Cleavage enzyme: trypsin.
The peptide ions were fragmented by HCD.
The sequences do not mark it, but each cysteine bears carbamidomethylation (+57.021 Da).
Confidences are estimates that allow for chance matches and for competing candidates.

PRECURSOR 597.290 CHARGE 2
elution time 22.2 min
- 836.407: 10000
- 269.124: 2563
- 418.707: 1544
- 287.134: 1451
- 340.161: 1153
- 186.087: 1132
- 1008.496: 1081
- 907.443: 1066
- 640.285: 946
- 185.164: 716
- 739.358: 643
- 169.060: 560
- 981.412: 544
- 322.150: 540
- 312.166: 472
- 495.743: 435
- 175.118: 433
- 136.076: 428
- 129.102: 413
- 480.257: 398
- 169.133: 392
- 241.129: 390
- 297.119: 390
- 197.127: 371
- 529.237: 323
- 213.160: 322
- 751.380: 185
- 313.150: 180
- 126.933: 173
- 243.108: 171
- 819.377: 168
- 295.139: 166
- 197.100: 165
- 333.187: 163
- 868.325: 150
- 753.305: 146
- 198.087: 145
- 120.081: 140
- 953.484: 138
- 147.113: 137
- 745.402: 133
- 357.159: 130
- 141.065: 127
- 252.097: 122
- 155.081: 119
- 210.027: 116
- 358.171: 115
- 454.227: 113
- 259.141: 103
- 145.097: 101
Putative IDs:
* ANTAPVCFGTR (confidence 99%)
Mods: only the fixed ones | Chemical formula: C50H80N16O16S | Share of listed intensity explained: 78% | Bonds covered: 8 of 10 | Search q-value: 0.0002 | Observed mass: 1192.565 Da
Annotation: {"836.407": "y7", "269.124": "b3-18", "418.707": "y7^2", "287.134": "b3", "340.161": "b4-18", "186.087": "b2", "1008.496": "y9", "907.443": "y8", "640.285": "y5", "739.358": "y6", "169.060": "b2-17", "495.743": "y9-18^2", "175.118": "y1", "480.257": "y4", "169.133": "int. PV-28", "197.127": "int. PV", "819.377": "y7-17", "333.187": "y3", "120.081": "imm(F)", "357.159": "int. PVC", "358.171": "b4", "454.227": "y8^2", "259.141": "a3"}